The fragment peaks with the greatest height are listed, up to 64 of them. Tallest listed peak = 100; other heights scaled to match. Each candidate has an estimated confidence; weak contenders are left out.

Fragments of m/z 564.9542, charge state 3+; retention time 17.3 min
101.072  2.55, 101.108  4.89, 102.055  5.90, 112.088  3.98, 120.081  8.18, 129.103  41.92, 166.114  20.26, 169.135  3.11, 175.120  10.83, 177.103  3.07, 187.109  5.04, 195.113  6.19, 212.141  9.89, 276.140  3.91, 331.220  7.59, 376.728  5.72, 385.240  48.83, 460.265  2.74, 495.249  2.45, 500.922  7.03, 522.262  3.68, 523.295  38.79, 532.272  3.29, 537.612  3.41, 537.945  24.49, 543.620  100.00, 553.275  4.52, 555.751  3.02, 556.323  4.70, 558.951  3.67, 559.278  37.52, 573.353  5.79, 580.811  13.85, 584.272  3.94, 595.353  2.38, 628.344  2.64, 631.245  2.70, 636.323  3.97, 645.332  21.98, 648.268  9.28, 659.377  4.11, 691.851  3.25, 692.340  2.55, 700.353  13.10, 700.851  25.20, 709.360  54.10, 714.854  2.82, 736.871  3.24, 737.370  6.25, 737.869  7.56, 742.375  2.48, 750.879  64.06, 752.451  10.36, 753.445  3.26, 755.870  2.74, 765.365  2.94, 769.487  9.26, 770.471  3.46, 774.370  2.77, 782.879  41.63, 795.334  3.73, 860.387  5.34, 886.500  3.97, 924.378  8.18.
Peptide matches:
1. KM(+15.99)QEDFEPVLERR	99%
PTMs: oxidation on M2
Elemental formula: C72H117N21O24S
Calculated monoisotopic mass: 1691.8301 Da
Fragment assignments:
imm(Q) 101.072
a(1) 101.108
imm(E) 102.055
imm(R-NH3) 112.088
imm(F) 120.081
y(2)++ 166.114
y(1) 175.120
b(2)-CH4SO 212.141
b(2) 276.140
y(2) 331.220
y(6)-NH3++ 376.728
y(6)++ 385.240
y(3) 460.265
y(8)++ 523.295
prec-CH4SO+++ 543.620
y(4)-NH3 556.323
prec-H2O+++ 558.951
prec-NH3+++ 559.278
y(4) 573.353
y(9)++ 580.811
b(5)-CH4SO 584.272
b(5)-NH3 631.245
y(10)-H2O++ 636.323
y(10)++ 645.332
b(5) 648.268
y(11)-H2O++ 700.353
y(11)-NH3++ 700.851
y(11)++ 709.360
y(12)-CH4SO++ 750.879
y(6)-NH3 752.451
y(12)-NH3++ 774.370
y(12)++ 782.879
b(6) 795.334
b(7)-CH4SO 860.387
b(7) 924.378

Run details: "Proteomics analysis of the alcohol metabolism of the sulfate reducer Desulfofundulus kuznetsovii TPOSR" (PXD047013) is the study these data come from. Source species: Desulfofundulus sp. TPOSR. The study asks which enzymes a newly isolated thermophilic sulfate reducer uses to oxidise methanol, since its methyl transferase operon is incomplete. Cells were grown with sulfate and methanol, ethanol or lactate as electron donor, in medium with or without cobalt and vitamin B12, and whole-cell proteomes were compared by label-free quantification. The sample: strain: TPOSR (DSM 110707); genome: GCF_011393055.1; material: cells; treatment: methanol (20 mM) as electron donor; time: mid-exponential phase. Protease: trypsin. Spectra were acquired by HCD fragmentation; the instrument was Orbitrap Exploris 480.